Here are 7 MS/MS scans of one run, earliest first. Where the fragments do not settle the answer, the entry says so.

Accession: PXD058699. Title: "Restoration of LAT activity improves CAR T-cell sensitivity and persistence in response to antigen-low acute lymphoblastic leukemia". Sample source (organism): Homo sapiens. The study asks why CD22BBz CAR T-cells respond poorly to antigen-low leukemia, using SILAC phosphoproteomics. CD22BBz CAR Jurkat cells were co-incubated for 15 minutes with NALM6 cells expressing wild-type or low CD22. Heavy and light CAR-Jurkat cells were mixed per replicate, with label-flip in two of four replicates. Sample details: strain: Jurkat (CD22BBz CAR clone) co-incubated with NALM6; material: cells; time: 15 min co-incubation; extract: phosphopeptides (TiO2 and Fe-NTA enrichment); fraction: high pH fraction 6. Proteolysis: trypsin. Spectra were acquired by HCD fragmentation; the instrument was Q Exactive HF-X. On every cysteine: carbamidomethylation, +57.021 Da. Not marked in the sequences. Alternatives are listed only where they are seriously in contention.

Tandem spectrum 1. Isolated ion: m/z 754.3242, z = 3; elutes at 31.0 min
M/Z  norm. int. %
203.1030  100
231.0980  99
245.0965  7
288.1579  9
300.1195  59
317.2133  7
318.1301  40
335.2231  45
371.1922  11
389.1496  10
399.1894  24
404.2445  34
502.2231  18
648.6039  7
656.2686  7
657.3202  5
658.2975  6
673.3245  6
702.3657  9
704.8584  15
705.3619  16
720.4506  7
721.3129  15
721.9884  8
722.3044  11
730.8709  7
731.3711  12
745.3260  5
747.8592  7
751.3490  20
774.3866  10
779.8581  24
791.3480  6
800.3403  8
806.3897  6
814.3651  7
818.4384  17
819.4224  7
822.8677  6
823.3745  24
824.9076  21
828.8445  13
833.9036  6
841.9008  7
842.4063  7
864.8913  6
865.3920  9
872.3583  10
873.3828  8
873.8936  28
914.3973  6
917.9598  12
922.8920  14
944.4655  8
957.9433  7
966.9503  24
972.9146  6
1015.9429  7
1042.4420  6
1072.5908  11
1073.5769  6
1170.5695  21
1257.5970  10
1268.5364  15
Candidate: TESVTSGPM(+15.99)SPEGS(+79.97)PSK(+4.03)S(+79.97)PSK(+4.03) (confidence 98%)
Mods: oxidation on M9, phosphorylation on S14, a SILAC label on K17, phosphorylation on S18 and a SILAC label on K21
Bonds covered: 11 of 20
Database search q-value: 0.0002
Protein: Beta-adducin (ADD2, P35612)
Assignments: 203.10 -> a2, 231.10 -> b2, 300.12 -> b3-H2O, 335.22 -> y3, 318.13 -> b3, 404.24 -> y4-H3PO4, 873.89 -> y17-H3PO4²⁺, 399.19 -> b4-H2O, 779.86 -> y15-H3PO4²⁺, 966.95 -> y19-H3PO4²⁺, 823.37 -> y16-H3PO4²⁺, 1170.57 -> y11-H3PO4, 751.35 -> y14-H3PO4²⁺, 502.22 -> y4, 818.44 -> y7, 1268.54 -> y11, 922.89 -> y17²⁺, 828.84 -> y15²⁺, 389.15 -> int. SGPM(+15.99), 872.36 -> y16²⁺, 1257.60 -> y12-H3PO4, 288.16 -> int. SVT, 800.34 -> y14²⁺, 944.47 -> y9-H3PO4, 720.45 -> y7-H3PO4, 317.21 -> y3-H2O, 1015.94 -> y19²⁺, 245.10 -> int. PM(+15.99), 1042.44 -> y9

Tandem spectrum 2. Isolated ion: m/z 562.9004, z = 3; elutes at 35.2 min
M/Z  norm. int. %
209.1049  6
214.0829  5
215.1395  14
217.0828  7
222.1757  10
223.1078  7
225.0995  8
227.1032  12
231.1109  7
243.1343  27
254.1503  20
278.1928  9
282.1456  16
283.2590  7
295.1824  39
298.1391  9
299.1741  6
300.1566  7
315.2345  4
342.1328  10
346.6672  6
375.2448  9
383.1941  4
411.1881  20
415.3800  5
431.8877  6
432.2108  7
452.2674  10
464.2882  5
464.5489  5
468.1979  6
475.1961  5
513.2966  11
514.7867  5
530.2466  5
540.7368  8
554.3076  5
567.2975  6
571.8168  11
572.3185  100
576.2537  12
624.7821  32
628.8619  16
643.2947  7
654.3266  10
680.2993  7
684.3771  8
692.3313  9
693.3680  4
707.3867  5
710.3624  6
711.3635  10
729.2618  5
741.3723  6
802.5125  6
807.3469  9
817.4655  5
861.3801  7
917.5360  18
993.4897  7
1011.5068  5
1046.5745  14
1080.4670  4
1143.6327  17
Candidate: YSHSYLS(+79.97)DSDTEAK(+4.03) (confidence 40%)
Assignments: 222.18 -> y2, 452.27 -> y4, 654.33 -> y6, 223.11 -> a2, 468.20 -> b8-H3PO4²⁺, 567.30 -> y5, 530.25 -> prec-H3PO4³⁺, 475.20 -> b4

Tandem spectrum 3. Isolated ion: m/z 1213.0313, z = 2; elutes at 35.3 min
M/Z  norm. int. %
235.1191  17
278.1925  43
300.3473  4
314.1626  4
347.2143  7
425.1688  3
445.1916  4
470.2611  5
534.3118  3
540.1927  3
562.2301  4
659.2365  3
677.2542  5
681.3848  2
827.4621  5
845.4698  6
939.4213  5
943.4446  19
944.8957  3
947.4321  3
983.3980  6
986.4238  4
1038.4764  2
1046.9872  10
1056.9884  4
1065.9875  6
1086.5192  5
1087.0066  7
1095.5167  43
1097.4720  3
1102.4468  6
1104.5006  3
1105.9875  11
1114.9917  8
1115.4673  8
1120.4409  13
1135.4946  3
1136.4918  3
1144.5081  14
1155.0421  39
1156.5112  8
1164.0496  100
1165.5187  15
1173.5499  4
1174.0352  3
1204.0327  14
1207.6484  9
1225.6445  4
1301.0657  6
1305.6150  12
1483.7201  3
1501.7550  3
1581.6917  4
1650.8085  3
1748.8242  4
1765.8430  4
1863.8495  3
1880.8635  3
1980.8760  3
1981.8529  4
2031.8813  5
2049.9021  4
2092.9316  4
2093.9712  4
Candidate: HPPDDDLSQDSPEQEASK(+4.03)S(+79.97)PR(+6.02) (confidence 90%)
Mods: a SILAC label on K18, phosphorylation on S19 and a heavy SILAC label on R21
Bonds covered: 7 of 20
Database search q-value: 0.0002
Protein: Forkhead box protein J2 (FOXJ2, Q9P0K8)
Assignments: 1164.05 -> prec-H3PO4²⁺, 278.19 -> y2, 1095.52 -> y20-H3PO4²⁺, 235.12 -> b2, 1204.03 -> prec-H2O²⁺, 1144.51 -> y20²⁺, 1120.44 -> b10, 1305.62 -> y11, 1046.99 -> y19-H3PO4²⁺, 1207.65 -> y11-H3PO4, 347.21 -> y3-H3PO4, 1102.45 -> b10-H2O, 677.25 -> b6, 314.16 -> b3-H2O, 562.23 -> b5, 445.19 -> y3, 1748.82 -> y15, 2049.90 -> b19-H3PO4, 1765.84 -> y16-H3PO4, 1104.50 -> y9-NH3, 1863.85 -> y16, 425.17 -> int. PPDD, 1135.49 -> y20-H2O²⁺, 1980.88 -> b18, 659.24 -> b6-H2O, 1880.86 -> y17-H3PO4, 540.19 -> int. PPDDD

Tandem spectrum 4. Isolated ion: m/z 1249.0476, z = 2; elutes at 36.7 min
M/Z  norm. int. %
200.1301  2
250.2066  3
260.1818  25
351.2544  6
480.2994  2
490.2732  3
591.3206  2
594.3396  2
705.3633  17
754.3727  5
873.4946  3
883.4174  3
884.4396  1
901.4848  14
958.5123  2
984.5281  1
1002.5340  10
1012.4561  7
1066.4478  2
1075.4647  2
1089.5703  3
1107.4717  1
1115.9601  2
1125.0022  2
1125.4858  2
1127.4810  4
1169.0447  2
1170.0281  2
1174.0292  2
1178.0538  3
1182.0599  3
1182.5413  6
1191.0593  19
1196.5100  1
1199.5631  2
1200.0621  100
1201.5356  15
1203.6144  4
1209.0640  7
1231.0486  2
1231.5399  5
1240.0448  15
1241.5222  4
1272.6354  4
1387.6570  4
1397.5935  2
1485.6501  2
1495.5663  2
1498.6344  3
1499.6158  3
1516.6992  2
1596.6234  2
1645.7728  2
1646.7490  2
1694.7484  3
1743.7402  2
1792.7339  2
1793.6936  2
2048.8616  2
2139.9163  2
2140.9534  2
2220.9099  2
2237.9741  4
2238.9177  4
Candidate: R(+6.02)PTETNPVTSNS(+79.97)DEECNETVK(+4.03) (confidence 99%)
Mods: a heavy SILAC label on R1, phosphorylation on S12 and a SILAC label on K21
Bonds covered: 16 of 20
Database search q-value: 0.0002
Protein: Transcriptional regulator ATRX (ATRX, P46100)
Assignments: 1200.06 -> prec-H3PO4²⁺, 260.18 -> b2, 705.36 -> b6, 1240.04 -> prec-H2O²⁺, 901.48 -> b8, 1002.53 -> b9, 1012.46 -> y8, 351.25 -> y3, 754.37 -> y6, 1272.64 -> b12-H3PO4, 1387.66 -> b13-H3PO4, 1203.61 -> b11, 1127.48 -> y9, 883.42 -> y7, 873.49 -> a8, 1089.57 -> b10, 1694.75 -> y15-H3PO4, 1498.63 -> y13-H3PO4, 490.27 -> b4, 250.21 -> y2, 1792.73 -> y15, 591.32 -> b5, 2139.92 -> y19-H3PO4, 1596.62 -> y13, 1743.74 -> b15, 1397.59 -> y12-H3PO4, 1125.00 -> b20-H3PO4²⁺, 480.30 -> y4, 594.34 -> y5, 1495.57 -> y12, 1485.65 -> b13, 2048.86 -> b18-H3PO4, 2220.91 -> y19-NH3, 1516.70 -> b14-H3PO4, 1075.46 -> b19-H3PO4²⁺, 1196.51 -> y10-H3PO4, 984.53 -> b9-H2O

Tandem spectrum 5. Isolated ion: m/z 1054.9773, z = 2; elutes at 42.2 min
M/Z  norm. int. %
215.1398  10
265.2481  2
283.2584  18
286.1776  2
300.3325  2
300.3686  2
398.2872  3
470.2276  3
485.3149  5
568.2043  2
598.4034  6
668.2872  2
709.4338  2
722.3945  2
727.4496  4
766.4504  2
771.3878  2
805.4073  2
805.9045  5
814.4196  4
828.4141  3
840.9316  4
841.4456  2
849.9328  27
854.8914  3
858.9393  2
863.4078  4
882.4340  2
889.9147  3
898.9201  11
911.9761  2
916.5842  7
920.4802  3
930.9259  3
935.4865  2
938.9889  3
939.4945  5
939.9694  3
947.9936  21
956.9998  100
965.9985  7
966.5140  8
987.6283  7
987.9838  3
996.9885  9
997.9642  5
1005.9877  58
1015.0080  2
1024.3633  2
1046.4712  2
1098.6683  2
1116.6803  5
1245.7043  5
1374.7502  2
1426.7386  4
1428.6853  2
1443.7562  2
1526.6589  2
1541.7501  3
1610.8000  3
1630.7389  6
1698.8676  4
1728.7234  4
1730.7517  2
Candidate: TIAS(+79.97)DS(+79.97)EEEAGK(+4.03)ELSDK(+4.03)K(+4.03) (confidence 99%)
Mods: phosphorylation on S4, phosphorylation on S6, a SILAC label on K12, a SILAC label on K17 and a SILAC label on K18
Bonds covered: 13 of 17
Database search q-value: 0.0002
Protein: Protein IWS1 homolog (IWS1, Q96ST2)
Assignments: 1005.99 -> prec-H3PO4²⁺, 283.26 -> y2, 898.92 -> y16-H3PO4²⁺, 215.14 -> b2, 987.63 -> y9, 916.58 -> y8, 598.40 -> y5, 485.31 -> y4, 1116.68 -> y10, 1245.70 -> y11, 727.45 -> y6, 1728.72 -> b16-H3PO4, 863.41 -> y15-H3PO4²⁺, 1541.75 -> y13, 398.29 -> y3, 470.23 -> b5-H3PO4, 930.93 -> b17-H3PO4²⁺, 265.25 -> y2-H2O, 1526.66 -> b14-H3PO4, 568.20 -> b5, 1046.47 -> prec-NH3²⁺, 709.43 -> y6-H2O, 286.18 -> b3, 722.39 -> y13-H3PO4²⁺, 1443.76 -> y13-H3PO4, 1374.75 -> y12, 1098.67 -> y10-H2O, 1024.36 -> b9-H3PO4, 771.39 -> y13²⁺

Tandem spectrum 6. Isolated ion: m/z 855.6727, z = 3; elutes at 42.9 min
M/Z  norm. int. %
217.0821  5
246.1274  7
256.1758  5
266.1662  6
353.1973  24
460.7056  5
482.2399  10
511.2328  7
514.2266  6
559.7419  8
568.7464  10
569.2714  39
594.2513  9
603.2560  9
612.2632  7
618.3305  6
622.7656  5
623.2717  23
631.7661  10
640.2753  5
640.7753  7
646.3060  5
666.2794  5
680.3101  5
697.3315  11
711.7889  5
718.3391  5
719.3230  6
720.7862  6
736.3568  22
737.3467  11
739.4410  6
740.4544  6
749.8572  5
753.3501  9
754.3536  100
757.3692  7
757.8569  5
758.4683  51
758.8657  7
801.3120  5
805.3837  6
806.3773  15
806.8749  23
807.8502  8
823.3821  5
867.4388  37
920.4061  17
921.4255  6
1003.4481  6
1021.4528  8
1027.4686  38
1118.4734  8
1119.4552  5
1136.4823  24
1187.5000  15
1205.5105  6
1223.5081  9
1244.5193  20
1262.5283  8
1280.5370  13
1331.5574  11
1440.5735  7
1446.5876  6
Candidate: ER(+6.02)DSELS(+79.97)DTDSGCCLGQSESDK(+4.03) (confidence 90%) / ER(+6.02)DSELSDT(+79.97)DSGCCLGQSESDK(+4.03) (confidence 5%)
Mods: a heavy SILAC label on R2, phosphorylation on S7 and a SILAC label on K22
Bonds covered: 14 of 21
Protein: E3 ubiquitin-protein ligase UHRF1 (UHRF1, Q96T88)
Assignments for the leading candidate: 754.35 -> y7, 569.27 -> y5, 1027.47 -> y9, 867.44 -> y8, 1136.48 -> b10-H3PO4, 353.20 -> y3, 623.27 -> b5, 736.36 -> b6, 1244.52 -> y11, 920.41 -> b8-H3PO4, 1187.50 -> y10, 1280.54 -> b12-H3PO4, 1331.56 -> y12, 697.33 -> y6, 568.75 -> b10-H3PO4²⁺, 482.24 -> y4, 1223.51 -> b11-H3PO4, 594.25 -> y10²⁺, 1021.45 -> b9-H3PO4, 612.26 -> b11-H3PO4²⁺, 1440.57 -> b13-H3PO4, 511.23 -> b9-H3PO4²⁺, 640.78 -> b12-H3PO4²⁺, 266.17 -> y2, 805.38 -> b7-H3PO4, 720.79 -> b13-H3PO4²⁺, 1446.59 -> y13, 719.32 -> b6-NH3, 460.71 -> b8-H3PO4²⁺, 680.31 -> y6-NH3, 718.34 -> b6-H2O, 622.77 -> y11²⁺, 666.28 -> y12²⁺, 217.08 -> int. SE

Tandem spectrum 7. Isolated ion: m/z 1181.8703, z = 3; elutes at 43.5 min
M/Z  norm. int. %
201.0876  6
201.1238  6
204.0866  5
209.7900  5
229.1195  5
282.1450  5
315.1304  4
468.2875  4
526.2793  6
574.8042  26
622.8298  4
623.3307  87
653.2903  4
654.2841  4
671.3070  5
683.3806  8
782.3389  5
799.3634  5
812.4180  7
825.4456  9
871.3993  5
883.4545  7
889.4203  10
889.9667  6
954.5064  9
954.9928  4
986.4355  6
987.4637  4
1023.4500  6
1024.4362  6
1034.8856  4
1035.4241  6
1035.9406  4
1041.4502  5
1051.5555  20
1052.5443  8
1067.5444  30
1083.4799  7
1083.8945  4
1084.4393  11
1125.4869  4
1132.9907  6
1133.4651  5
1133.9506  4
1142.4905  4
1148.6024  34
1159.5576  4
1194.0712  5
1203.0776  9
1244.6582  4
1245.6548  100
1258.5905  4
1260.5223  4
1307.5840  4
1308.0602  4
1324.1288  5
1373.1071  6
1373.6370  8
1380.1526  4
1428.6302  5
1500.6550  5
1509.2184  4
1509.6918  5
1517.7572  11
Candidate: EVAENQQNQSS(+79.97)DPEEEK(+4.03)GSQPPPAAESQSSLR(+6.02) (confidence 90%) / EVAENQQNQS(+79.97)SDPEEEK(+4.03)GSQPPPAAESQSSLR(+6.02) (confidence 5%)
Mods: phosphorylation on S11, a SILAC label on K17 and a heavy SILAC label on R32
Bonds covered: 16 of 31
Protein: Band 4.1-like protein 2 (EPB41L2, O43491)
Assignments for the leading candidate: 1245.65 -> y12, 623.33 -> y12²⁺, 1148.60 -> y11, 1067.54 -> y20²⁺, 574.80 -> y11²⁺, 1051.56 -> y10, 1517.76 -> y15, 1203.08 -> y23-H3PO4²⁺, 954.51 -> y9, 825.45 -> y16²⁺, 683.38 -> y6, 883.45 -> y8, 812.42 -> y7, 201.09 -> int. AE, 1024.44 -> b9-NH3, 889.97 -> y17²⁺, 201.12 -> a2, 526.28 -> y10²⁺, 1023.45 -> b9-H2O, 1373.11 -> y25²⁺, 229.12 -> b2, 1324.13 -> y25-H3PO4²⁺, 799.36 -> b7, 1041.45 -> b9, 782.34 -> b7-NH3, 671.31 -> b6, 282.15 -> b3-H2O, 1428.63 -> y26-NH3²⁺, 1159.56 -> y22-H3PO4²⁺, 315.13 -> int. AEN, 654.28 -> b6-NH3, 1509.22 -> y28-H3PO4²⁺, 1307.58 -> y24-NH3²⁺, 653.29 -> b6-H2O, 468.29 -> y4